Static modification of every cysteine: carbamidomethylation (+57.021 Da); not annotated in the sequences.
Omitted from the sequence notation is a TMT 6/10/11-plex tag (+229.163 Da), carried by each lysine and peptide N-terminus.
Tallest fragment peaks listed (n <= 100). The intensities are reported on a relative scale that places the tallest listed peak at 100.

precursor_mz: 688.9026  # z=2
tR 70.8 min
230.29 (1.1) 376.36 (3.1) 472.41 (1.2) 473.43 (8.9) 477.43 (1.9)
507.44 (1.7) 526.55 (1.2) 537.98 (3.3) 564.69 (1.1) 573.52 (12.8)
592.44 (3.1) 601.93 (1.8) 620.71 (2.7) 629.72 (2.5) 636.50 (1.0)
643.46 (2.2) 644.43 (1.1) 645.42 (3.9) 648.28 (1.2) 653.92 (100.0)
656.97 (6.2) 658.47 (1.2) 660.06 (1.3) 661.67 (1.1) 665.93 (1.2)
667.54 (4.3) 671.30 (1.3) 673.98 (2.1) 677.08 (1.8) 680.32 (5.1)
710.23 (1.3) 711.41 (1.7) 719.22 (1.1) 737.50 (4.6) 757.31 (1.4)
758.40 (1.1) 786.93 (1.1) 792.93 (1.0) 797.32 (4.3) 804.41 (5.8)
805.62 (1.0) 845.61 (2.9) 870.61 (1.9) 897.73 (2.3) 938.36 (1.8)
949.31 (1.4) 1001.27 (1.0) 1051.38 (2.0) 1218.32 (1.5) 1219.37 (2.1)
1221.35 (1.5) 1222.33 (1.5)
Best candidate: NNDIALMK
Confidence: 0.90
Competing matches: none close
Molecular formula: C54[13C]8H107N13[15N]2O17S | Monoisotopic mass: 1375.7899 Da | Explained intensity: 8% | Protein match: Transmembrane protease serine 2 (TMPRSS2, O15393) | Species: Homo sapiens | Observed mass: 1375.791 Da | Order taken from the database: N1-D3, I4-A5, L6-M7
Ion assignments: b3 = 573.52, y1 = 376.36, y3 = 620.71

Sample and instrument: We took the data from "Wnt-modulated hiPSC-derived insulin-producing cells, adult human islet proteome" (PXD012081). The sample under study is from Homo sapiens. Experimental condition: run type: fraction series; material: hiPSC-derived pancreatic endocrine cells and adult pancreatic islets (mixed in TMT pool); extract: basic pH reversed-phase peptide fraction. Enzymatic digestion was performed using trypsin. The measurements used Orbitrap Fusion as the mass spectrometer and CID for fragmentation. Expect fragment mass errors of up to 0.5 m/z.